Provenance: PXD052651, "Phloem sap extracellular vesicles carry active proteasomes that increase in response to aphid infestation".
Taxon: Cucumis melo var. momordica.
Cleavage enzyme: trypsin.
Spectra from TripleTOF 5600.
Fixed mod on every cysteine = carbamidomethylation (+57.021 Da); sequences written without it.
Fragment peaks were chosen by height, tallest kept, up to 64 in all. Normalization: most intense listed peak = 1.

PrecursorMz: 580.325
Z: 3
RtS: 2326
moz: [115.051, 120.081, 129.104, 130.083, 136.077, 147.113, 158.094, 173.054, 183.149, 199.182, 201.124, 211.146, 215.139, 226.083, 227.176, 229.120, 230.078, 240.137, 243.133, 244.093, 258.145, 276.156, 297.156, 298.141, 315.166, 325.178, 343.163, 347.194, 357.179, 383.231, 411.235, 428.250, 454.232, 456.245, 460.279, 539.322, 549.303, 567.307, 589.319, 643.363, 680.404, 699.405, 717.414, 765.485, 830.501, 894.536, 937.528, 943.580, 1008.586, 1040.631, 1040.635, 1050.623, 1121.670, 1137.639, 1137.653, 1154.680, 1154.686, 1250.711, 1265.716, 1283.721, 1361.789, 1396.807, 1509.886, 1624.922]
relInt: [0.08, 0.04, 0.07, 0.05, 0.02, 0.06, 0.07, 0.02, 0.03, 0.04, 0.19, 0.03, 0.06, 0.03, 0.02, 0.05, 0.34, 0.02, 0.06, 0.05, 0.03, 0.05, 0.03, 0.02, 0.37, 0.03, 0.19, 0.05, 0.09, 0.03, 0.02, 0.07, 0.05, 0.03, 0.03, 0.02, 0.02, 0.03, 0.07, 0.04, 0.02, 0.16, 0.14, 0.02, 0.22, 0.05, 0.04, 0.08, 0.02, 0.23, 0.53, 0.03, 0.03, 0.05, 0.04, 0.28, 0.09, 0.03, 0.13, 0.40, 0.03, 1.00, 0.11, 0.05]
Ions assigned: b2 115.051; y1-H2O 129.104; y1 147.113; internal GD 173.054; internal PI-CO 183.149; internal IL-CO 199.182; internal DI-CO 201.124; internal PI 211.146; internal LE-CO 215.139; internal EN-H2O 226.083; internal IL 227.176; internal DI 229.120; b3 230.078; internal LE 243.133; internal EN 244.093; y2-H2O 258.145; y2 276.156; a4 315.166; b4 343.163; y3 347.194; internal LEN 357.179; a5 428.250; internal LENP 454.232; b5 456.245; y4 460.279; b11-NH3 2+ 567.307; y5 589.319; y6-H2O 699.405; y6 717.414; y7 830.501; y8 943.580; y9 1040.635; y10-NH3 1137.653; y10 1154.680; y11-H2O 1265.716; y11 1283.721; y12 1396.807; y13 1509.886; y14 1624.922
What it could be: {"GGDILENPILKEIAEK": "99%"}
Modified residues: none
Elemental formula: C77H131N19O26
Share of listed intensity explained: 84%
Observed mass: 1737.953 Da
Order not fixed by the main ion series: none